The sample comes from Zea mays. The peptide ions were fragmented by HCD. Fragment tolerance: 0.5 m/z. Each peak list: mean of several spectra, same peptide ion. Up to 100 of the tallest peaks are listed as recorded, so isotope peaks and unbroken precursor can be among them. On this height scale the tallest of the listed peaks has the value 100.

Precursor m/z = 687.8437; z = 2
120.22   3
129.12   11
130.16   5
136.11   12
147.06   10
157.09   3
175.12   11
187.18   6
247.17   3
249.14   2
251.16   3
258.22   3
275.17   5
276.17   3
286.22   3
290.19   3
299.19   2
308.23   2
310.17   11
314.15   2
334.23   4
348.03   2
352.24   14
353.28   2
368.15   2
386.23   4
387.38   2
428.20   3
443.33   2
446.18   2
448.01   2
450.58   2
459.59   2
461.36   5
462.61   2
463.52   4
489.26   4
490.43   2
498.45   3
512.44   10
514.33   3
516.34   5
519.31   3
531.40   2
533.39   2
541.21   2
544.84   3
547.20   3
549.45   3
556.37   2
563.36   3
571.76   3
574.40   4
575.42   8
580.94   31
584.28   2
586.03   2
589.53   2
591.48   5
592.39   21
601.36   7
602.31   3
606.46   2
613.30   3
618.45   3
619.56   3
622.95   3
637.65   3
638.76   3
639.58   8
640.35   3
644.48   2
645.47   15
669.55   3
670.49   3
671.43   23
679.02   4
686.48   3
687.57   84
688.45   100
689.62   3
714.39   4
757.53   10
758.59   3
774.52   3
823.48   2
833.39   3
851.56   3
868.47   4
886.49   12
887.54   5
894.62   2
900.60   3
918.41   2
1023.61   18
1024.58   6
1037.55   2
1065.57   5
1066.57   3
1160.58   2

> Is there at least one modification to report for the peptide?
No, none to report.

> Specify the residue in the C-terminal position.
Lysine [K].

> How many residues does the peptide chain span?
Length: 12 residues.

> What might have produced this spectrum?
TLHHEGVSGFYK
Confidence: 99%

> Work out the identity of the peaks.
580.94: y(10)^2, 1023.61: y(9), 352.24: b(3), 886.49: y(8), 136.11: imm Y, 129.12: y(1)-18, 310.17: y(2), 512.44: y(9)^2, 147.06: y(1), 757.53: y(7), 601.36: y(5), 187.18: a(2), 1024.58: y(9) isotope, 887.54: y(8) isotope, 461.36: a(4), 1065.57: b(10), 489.26: b(4), 679.02: precursor-18^2, 334.23: b(3)-18, 868.47: y(8)-18, 1066.57: b(10) isotope, 514.33: y(4), 120.22: imm F, 618.45: b(5), 900.60: b(9)-18, 637.65: y(11)^2, 758.59: y(7) isotope, 774.52: b(7), 602.31: y(5) isotope, 1037.55: a(10), 1160.58: y(10), 918.41: b(9), 353.28: b(3) isotope, 584.28: y(5)-17

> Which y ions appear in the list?
y1, y2, y4, y5, y7, y8, y9, y10 and y11.

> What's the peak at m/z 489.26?
The peak at m/z 489.26 is the ion b(4), which here means the first 4 residues (TLHH), charge 1+.

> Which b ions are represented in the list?
b3, b4, b5, b7, b9 and b10.